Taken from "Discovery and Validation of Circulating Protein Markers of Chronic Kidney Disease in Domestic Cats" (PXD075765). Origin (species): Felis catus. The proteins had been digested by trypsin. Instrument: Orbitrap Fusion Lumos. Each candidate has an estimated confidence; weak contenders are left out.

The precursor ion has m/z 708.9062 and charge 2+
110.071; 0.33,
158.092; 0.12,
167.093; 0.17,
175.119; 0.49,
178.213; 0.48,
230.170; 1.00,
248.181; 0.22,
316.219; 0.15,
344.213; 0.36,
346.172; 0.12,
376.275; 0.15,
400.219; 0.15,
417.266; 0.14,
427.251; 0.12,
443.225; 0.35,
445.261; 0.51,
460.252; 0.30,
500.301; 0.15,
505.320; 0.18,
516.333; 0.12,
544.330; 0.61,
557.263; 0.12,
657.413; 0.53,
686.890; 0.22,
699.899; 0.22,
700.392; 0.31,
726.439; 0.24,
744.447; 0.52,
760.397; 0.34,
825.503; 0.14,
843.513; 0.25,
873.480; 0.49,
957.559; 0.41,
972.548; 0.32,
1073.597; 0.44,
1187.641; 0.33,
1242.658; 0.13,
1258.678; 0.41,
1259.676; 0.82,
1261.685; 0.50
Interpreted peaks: 175.119 [y1], 460.252 [y4], 760.397 [y7], 873.480 [y8], 972.548 [y9], 1073.597 [y10], 344.213 [b1], 445.261 [b2], 544.330 [b3], 657.413 [b4], 744.447 [b5], 843.513 [b6], 957.559 [b7], 158.092 [y1-NH3], 346.172 [y3-NH3], 443.225 [y4-NH3], 557.263 [y5-NH3], 427.251 [b2-H2O], 726.439 [b5-H2O], 825.503 [b6-H2O], 316.219 [a1], 417.266 [a2], 516.333 [a3], 699.899 [precursor-H2O^2], 700.392 [precursor-NH3^2], 230.170 [cleaved tag]
Sequence: (+229.16)-NTVISVNPSTR
ID confidence: 0.99
Other candidates: none
Modifications: a TMT 6/10/11-plex tag on the N-terminus; Calculated monoisotopic mass: 1415.7935 Da; Mass error: +3.0 ppm; Cleavages seen: 8 of 10; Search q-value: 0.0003